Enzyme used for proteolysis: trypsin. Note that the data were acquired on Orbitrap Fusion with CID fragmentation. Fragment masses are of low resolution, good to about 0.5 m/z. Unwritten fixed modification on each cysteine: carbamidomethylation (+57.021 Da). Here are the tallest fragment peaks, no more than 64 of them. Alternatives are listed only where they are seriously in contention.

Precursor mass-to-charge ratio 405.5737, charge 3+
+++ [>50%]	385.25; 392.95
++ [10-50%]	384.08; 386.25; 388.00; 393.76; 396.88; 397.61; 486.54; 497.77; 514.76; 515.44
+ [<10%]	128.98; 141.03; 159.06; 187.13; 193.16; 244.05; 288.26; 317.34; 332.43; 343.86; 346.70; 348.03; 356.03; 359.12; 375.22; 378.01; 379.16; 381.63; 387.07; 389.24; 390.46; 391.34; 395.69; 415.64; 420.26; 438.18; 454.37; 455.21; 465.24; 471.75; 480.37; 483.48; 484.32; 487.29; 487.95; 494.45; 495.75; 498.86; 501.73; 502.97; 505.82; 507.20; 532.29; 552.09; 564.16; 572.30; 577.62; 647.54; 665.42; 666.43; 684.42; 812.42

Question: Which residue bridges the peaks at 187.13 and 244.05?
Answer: The gap comes to 56.92. The residue that fits is glycine (G), residue mass 57.02.

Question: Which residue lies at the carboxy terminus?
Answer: That is arginine (R).

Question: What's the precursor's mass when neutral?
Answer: Using (m/z − 1.00728) × 3, the mass is 1213.699 Da.

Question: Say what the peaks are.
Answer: 288.26 [y2] | 385.25 [y3] | 193.16 [y3++] | 532.29 [y4] | 317.34 [y5++] | 486.54 [y8++] | 514.76 [y9++] | 572.30 [y10++] | 187.13 [b2] | 244.05 [b3] | 454.37 [b5] | 665.42 [b7-H2O] | 159.06 [a2] | 386.25 [y3 isotope]

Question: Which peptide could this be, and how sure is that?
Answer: ADGPIKTFPLR (confidence 0.99)

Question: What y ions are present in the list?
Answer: y2, y3, y4, y5, y8, y9 and y10.

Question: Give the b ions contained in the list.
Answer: b2, b3 and b5.